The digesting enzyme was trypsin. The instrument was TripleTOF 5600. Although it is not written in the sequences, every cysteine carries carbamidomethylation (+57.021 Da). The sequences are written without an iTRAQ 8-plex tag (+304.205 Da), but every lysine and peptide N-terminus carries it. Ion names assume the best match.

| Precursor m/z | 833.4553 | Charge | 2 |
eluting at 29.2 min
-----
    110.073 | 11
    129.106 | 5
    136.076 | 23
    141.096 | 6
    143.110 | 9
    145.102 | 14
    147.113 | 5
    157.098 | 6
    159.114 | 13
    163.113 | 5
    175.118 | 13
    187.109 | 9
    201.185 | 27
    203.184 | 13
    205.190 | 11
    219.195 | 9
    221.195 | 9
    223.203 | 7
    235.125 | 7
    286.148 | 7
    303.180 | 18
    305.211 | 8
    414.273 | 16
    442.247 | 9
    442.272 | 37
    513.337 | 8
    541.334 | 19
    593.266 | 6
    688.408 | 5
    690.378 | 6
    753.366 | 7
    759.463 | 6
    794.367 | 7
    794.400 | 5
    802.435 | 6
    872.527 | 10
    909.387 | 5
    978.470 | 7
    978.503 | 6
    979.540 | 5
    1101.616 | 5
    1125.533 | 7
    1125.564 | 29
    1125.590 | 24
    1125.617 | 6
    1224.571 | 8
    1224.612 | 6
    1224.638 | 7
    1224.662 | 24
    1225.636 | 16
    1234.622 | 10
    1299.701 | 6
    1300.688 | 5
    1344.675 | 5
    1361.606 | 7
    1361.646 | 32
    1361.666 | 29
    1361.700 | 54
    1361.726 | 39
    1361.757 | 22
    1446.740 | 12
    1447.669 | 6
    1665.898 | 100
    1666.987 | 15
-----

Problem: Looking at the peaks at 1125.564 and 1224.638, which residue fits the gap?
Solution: The difference is 99.074, which corresponds to valine (V), residue mass 99.068.

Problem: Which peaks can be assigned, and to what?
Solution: 110.07 is immonium H | 175.12 is y1 | 286.15 is y2-NH3 | 303.18 is y2 | 305.21 is whole tag | 414.27 is a1 | 442.27 is b1 | 513.34 is a2 | 541.33 is b2 | 688.41 is b3 | 794.37 is y6 | 872.53 is b5 | 978.50 is y8 | 1125.56 is y9 | 1224.64 is y10 | 1665.90 is precursor

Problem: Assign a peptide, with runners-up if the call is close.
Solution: HVFAIFNTEQR, 99%

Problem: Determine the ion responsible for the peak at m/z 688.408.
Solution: At m/z 688.408 the ion is b3, which denotes the first 3 residues (HVF), charge 1+.

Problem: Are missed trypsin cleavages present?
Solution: Count: 0.